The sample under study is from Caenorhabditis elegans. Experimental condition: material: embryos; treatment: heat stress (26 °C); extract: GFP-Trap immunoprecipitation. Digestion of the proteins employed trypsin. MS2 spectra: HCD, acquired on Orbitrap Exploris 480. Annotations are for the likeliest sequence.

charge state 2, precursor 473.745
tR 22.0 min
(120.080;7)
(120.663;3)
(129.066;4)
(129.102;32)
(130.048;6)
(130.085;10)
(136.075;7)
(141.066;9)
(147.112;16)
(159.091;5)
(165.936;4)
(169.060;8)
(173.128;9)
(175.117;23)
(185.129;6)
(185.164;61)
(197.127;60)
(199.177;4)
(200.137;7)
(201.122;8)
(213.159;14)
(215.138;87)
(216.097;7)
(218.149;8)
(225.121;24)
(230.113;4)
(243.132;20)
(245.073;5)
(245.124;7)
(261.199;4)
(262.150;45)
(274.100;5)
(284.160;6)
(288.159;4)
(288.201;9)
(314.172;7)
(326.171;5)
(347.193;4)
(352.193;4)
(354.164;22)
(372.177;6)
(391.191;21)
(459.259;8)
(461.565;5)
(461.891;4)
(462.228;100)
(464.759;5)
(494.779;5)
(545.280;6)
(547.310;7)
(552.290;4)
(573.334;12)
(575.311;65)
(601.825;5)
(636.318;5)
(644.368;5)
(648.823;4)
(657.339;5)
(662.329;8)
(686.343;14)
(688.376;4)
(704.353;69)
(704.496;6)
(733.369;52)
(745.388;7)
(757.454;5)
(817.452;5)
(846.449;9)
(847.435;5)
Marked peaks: 175.117 y1, 262.150 y2, 391.191 y3, 462.228 y4, 575.311 y5, 288.159 y5++, 704.353 y6, 243.132 b2, 372.177 b3, 245.124 y2-NH3, 686.343 y6-H2O, 225.121 b2-H2O, 354.164 b3-H2O, 215.138 a2, 185.129 int IA
Peptide call: ELEIAESR (firm, 99%)
Modified residues: none | Chemical formula: C39H67N11O16 | Theoretical neutral mass: 945.4767 Da | Cleavages seen: 6 of 7 | Source protein: CRAL-TRIO domain-containing protein (unc-73, O61528) | Protein positions: 810-817 | Species: Caenorhabditis elegans